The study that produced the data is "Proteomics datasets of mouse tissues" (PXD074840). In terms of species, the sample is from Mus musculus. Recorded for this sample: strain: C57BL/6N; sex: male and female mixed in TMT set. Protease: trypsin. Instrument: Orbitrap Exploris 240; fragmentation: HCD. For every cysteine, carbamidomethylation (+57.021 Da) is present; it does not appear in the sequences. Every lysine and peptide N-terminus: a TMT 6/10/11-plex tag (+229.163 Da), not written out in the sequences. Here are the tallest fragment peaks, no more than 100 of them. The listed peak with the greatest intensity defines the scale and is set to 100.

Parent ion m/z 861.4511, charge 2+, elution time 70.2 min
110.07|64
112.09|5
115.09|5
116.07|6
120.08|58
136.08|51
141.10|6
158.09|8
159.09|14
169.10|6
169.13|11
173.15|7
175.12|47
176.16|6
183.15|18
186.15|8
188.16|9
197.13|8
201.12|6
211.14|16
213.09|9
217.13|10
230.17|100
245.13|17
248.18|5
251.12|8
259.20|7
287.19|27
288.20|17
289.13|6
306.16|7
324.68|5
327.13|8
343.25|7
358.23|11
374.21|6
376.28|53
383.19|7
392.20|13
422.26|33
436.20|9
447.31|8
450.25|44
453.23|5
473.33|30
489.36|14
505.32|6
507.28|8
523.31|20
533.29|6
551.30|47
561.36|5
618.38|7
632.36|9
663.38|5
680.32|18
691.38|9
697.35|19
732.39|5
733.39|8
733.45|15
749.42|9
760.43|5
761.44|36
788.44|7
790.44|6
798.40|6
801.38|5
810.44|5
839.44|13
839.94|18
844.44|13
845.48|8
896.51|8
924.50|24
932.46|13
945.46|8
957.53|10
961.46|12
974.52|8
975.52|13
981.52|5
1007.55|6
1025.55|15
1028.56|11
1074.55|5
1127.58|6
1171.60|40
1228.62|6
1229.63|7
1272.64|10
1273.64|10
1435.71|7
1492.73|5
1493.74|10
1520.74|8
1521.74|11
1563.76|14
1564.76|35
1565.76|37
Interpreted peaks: 175.12 -> y1 +R, 306.16 -> y2 +M, 453.23 -> y3 +F, 697.35 -> y5 +PF, 798.40 -> y6 +T, 961.46 -> y7 +Y, 1074.55 -> y8 +I, 1171.60 -> y9 +P, 1272.64 -> y10 +T, 1435.71 -> y11 +Y, 287.19 -> b1 +G, 450.25 -> b2 +Y, 551.30 -> b3 +T, 761.44 -> b5 +PI, 924.50 -> b6 +Y, 1025.55 -> b7 +T, 158.09 -> y1-NH3, 289.13 -> y2-NH3, 436.20 -> y3-NH3, 680.32 -> y5-NH3, 533.29 -> b3-H2O, 1007.55 -> b7-H2O, 259.20 -> a1, 422.26 -> a2, 523.31 -> a3, 733.45 -> a5, 896.51 -> a6, 374.21 -> int PIY, 392.20 -> int PFF, 112.09 -> R-NH3 immonium, 120.08 -> F immonium, 136.08 -> Y immonium, 230.17 -> whole tag, 1273.64 -> y10 isotope
Peptide call: GYTPIYTPFFMR (prob. 99%)
PTMs: only the fixed ones
Calculated mass: 1720.8850 Da
Mass error: +1.5 ppm
Matched intensity: 49%
Protein match: Serine--tRNA ligase, cytoplasmic (Sars1, P26638)
Protein positions: 219-230
Order not shown by the fragments: P8-F9